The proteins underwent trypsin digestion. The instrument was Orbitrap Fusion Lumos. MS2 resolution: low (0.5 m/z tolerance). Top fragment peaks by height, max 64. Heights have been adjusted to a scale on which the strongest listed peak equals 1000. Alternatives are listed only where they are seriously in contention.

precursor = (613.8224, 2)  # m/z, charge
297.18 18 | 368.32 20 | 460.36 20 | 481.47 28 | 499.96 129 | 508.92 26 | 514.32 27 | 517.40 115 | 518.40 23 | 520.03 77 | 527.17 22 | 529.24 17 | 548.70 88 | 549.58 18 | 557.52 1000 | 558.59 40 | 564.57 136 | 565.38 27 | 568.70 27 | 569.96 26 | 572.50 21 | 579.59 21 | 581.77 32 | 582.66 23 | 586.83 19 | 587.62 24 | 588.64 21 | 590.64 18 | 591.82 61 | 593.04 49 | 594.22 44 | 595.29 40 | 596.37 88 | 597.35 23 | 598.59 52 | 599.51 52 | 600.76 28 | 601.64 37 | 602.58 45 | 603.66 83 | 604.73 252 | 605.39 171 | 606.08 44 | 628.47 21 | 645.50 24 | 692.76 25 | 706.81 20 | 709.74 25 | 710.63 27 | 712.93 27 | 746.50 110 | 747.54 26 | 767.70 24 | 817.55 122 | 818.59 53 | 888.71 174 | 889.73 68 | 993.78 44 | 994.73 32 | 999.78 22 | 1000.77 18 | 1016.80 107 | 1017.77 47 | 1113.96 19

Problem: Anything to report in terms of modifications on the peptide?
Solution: Negative.

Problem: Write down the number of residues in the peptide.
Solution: 12 residues.

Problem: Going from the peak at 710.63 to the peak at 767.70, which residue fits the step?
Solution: Difference 57.07, in line with glycine (G) (residue mass 57.02).

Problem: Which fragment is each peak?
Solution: y4 (460.36), b5 (481.47), y10-H2O++ (499.96), y5 (517.40), y5 M+1 (518.40), y11-H2O++ (548.70), y11++ (557.52), b6-H2O (564.57), precursor-H2O++ (604.73), y6-NH3 (628.47), y6 (645.50), b7 (710.63), y7 (746.50), y7 M+1 (747.54), b8 (767.70), y8 (817.55), y8 M+1 (818.59), y9 (888.71), y9 M+1 (889.73), b10 (993.78), b10 M+1 (994.73), y10 (1016.80), y10 M+1 (1017.77)

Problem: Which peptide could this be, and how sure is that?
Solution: IPQAATQGPESK (99%)

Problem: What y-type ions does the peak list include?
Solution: y4, y5, y6, y7, y8, y9, y10 and y11.

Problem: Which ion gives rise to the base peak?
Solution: The ion observed at m/z 557.52 is y11++. It represents the last 11 residues (PQAATQGPESK), charge 2+.

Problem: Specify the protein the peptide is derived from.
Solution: Rieske domain-containing protein (SELMODRAFT_177205, D8S633), residues 171 to 182; number of other genes with the same peptide: 1.

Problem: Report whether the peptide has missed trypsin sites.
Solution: No site was missed.